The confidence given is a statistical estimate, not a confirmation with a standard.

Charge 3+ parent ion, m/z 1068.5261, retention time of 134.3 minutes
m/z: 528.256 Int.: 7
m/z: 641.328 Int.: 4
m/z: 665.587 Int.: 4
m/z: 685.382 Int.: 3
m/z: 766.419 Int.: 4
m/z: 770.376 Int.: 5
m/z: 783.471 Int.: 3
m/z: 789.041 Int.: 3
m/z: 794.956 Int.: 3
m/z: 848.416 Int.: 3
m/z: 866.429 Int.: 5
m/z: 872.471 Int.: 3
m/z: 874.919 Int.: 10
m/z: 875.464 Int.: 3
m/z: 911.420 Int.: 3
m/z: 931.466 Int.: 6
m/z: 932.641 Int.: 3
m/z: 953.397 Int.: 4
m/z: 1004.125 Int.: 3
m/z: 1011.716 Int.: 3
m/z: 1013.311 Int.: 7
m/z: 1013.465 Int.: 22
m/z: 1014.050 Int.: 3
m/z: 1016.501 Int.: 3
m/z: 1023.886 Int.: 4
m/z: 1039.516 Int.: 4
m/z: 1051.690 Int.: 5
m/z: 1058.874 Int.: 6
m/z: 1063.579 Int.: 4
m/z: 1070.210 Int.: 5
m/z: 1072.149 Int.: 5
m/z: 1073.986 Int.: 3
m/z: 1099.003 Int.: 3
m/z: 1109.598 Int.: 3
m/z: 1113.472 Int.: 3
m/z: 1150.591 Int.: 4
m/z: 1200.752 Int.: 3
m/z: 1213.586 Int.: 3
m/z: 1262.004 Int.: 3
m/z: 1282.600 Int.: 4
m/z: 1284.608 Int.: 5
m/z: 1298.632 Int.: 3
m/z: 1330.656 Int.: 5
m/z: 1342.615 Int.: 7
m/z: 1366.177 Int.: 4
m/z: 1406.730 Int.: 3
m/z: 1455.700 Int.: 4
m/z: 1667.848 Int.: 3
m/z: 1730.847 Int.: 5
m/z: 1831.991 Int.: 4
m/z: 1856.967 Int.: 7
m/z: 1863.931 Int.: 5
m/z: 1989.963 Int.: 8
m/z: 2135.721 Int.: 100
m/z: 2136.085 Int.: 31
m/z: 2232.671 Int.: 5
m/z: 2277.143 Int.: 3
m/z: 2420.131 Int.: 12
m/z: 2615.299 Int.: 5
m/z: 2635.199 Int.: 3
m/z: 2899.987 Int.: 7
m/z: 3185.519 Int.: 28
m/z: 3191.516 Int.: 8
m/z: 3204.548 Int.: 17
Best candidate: VLDELTLSKTDLEM[+31.9898]QIESLNEELAYM[+15.9949]K, 0.35
Neutral mass: 3202.556 Da
Peak assignments:
m/z: 528.256 Int.: 7 [y4+]
m/z: 641.328 Int.: 4 [y5+]
m/z: 665.587 Int.: 4 [?]
m/z: 685.382 Int.: 3 [?]
m/z: 766.419 Int.: 4 [?]
m/z: 770.376 Int.: 5 [y6+]
m/z: 783.471 Int.: 3 [?]
m/z: 789.041 Int.: 3 [?]
m/z: 794.956 Int.: 3 [?]
m/z: 848.416 Int.: 3 [?]
m/z: 866.429 Int.: 5 [b15-NH3++]
m/z: 872.471 Int.: 3 [?]
m/z: 874.919 Int.: 10 [b15++]
m/z: 875.464 Int.: 3 [?]
m/z: 911.420 Int.: 3 [?]
m/z: 931.466 Int.: 6 [b16++]
m/z: 932.641 Int.: 3 [?]
m/z: 953.397 Int.: 4 [?]
m/z: 1004.125 Int.: 3 [?]
m/z: 1011.716 Int.: 3 [?]
m/z: 1013.311 Int.: 7 [?]
m/z: 1013.465 Int.: 22 [y8+]
m/z: 1014.050 Int.: 3 [?]
m/z: 1016.501 Int.: 3 [?]
m/z: 1023.886 Int.: 4 [?]
m/z: 1039.516 Int.: 4 [b18++]
m/z: 1051.690 Int.: 5 [?]
m/z: 1058.874 Int.: 6 [?]
m/z: 1063.579 Int.: 4 [?]
m/z: 1070.210 Int.: 5 [?]
m/z: 1072.149 Int.: 5 [?]
m/z: 1073.986 Int.: 3 [?]
m/z: 1099.003 Int.: 3 [?]
m/z: 1109.598 Int.: 3 [?]
m/z: 1113.472 Int.: 3 [?]
m/z: 1150.591 Int.: 4 [?]
m/z: 1200.752 Int.: 3 [?]
m/z: 1213.586 Int.: 3 [y10+]
m/z: 1262.004 Int.: 3 [?]
m/z: 1282.600 Int.: 4 [?]
m/z: 1284.608 Int.: 5 [?]
m/z: 1298.632 Int.: 3 [?]
m/z: 1330.656 Int.: 5 [?]
m/z: 1342.615 Int.: 7 [y11+]
m/z: 1366.177 Int.: 4 [?]
m/z: 1406.730 Int.: 3 [?]
m/z: 1455.700 Int.: 4 [y12+]
m/z: 1667.848 Int.: 3 [?]
m/z: 1730.847 Int.: 5 [b15-H2O+]
m/z: 1831.991 Int.: 4 [?]
m/z: 1856.967 Int.: 7 [?]
m/z: 1863.931 Int.: 5 [?]
m/z: 1989.963 Int.: 8 [?]
m/z: 2135.721 Int.: 100 [?]
m/z: 2136.085 Int.: 31 [?]
m/z: 2232.671 Int.: 5 [?]
m/z: 2277.143 Int.: 3 [?]
m/z: 2420.131 Int.: 12 [y20+]
m/z: 2615.299 Int.: 5 [?]
m/z: 2635.199 Int.: 3 [?]
m/z: 2899.987 Int.: 7 [?]
m/z: 3185.519 Int.: 28 [?]
m/z: 3191.516 Int.: 8 [?]
m/z: 3204.548 Int.: 17 [?]

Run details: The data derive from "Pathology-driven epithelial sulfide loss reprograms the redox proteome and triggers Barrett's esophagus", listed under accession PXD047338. The material is from Homo sapiens. Conditions of this sample: material: esophageal biopsy. Peptides were generated by digestion with trypsin. The experiment used timsTOF Pro 2 as its mass spectrometer.